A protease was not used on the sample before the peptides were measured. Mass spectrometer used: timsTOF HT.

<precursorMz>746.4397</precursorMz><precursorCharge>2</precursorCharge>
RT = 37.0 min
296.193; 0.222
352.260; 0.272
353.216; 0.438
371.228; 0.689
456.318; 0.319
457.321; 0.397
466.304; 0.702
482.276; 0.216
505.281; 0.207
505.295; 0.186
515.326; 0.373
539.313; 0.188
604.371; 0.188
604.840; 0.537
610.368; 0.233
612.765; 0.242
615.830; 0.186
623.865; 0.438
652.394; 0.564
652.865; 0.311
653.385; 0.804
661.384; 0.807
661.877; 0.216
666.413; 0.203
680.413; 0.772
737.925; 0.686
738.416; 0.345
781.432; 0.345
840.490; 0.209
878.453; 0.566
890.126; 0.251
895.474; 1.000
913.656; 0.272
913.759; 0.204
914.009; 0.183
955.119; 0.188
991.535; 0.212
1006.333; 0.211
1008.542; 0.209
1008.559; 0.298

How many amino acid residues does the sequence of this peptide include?
Length: 13 residues.

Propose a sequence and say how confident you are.
GILSLINEHRILN
Probability correct: 0.99

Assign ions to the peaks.
m/z 353.22: b4-H2O
m/z 371.23: b4
m/z 466.30: b5-H2O
m/z 515.33: y4
m/z 604.84: y10^2
m/z 623.87: b11^2
m/z 652.39: y5
m/z 652.87: y11-NH3^2
m/z 661.38: y11^2
m/z 680.41: b12^2
m/z 737.93: precursor-NH3^2
m/z 781.43: y6
m/z 840.49: b8
m/z 878.45: y7-NH3
m/z 895.47: y7
m/z 991.54: y8-NH3
m/z 1008.56: y8